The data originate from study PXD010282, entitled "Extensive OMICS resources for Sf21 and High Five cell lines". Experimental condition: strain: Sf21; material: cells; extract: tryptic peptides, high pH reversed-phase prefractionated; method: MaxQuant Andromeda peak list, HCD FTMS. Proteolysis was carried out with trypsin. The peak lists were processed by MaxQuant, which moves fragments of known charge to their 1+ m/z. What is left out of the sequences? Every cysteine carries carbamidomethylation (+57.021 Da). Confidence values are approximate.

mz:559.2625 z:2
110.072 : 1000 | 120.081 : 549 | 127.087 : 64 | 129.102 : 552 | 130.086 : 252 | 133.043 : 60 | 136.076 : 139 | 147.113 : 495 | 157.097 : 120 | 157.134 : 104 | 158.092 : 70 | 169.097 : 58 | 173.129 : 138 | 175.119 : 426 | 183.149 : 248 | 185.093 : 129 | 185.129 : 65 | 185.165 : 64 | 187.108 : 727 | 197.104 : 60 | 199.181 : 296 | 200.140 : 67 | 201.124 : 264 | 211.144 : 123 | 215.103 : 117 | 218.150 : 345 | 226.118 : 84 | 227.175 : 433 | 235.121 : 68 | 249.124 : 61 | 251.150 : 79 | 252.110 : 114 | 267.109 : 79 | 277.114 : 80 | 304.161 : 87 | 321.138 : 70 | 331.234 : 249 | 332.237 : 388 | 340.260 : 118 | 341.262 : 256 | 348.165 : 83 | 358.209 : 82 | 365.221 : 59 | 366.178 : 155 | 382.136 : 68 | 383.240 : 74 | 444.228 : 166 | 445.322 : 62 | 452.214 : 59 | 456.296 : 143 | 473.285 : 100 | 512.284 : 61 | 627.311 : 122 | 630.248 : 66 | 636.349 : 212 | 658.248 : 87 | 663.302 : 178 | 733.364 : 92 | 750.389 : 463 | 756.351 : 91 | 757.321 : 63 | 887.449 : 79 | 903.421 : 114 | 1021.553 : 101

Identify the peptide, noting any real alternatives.
DVFEDEHVK
Confidence: very high
Alternatives: n/a

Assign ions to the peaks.
immonium H (110.072), a2 (187.108), y1-H2O (129.102), immonium F (120.081), y1 (147.113), y1-NH3 (130.086), internal-EHV (366.178), y5 (627.311), b2 (215.103), y7 (903.421), y6 (756.351), internal-EHV-H2O (348.165), y3 (383.240), internal-DEH (382.136), y4 (512.284), y7++ (452.214)